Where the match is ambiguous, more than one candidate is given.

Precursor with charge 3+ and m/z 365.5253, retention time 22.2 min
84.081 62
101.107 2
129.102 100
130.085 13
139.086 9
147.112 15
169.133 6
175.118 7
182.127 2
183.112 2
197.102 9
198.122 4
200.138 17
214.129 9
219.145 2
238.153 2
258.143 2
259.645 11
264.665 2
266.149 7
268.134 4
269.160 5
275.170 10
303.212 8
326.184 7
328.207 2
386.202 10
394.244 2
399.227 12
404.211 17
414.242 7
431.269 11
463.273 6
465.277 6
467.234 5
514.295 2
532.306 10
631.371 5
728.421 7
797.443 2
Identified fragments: 84.08 imm. K-NH3, 101.11 imm. K, 129.10 y1-H2O, 130.09 y1-NH3, 147.11 y1, 182.13 b2-H2O, 183.11 b2-NH3, 200.14 b2, 258.14 y3-NH3, 269.16 b3-H3PO4, 275.17 y3, 386.20 y4-H2O, 399.23 y8-H3PO4++, 404.21 y4, 463.27 y9-H3PO4++, 465.28 b5-H3PO4, 514.30 y5-H2O, 532.31 y5, 631.37 y6, 728.42 y7, 797.44 y8-H3PO4
Putative peptide: AKS(+79.97)PVKEGAK
Reliability: 99%
Competing matches: n/a
Modifications: phosphorylation on S3
Calculated mass: 1093.5533 Da
Precursor mass error: +0.7 ppm
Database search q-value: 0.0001
Protein match: Neurofilament heavy polypeptide (Nefh, P16884)
Protein positions: 766-775
Stretches of unproven order: A1-K2, G8-A9

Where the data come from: The study's record names Macaca mulatta and Rattus norvegicus. The digestion used trypsin. MS/MS acquired on Q Exactive.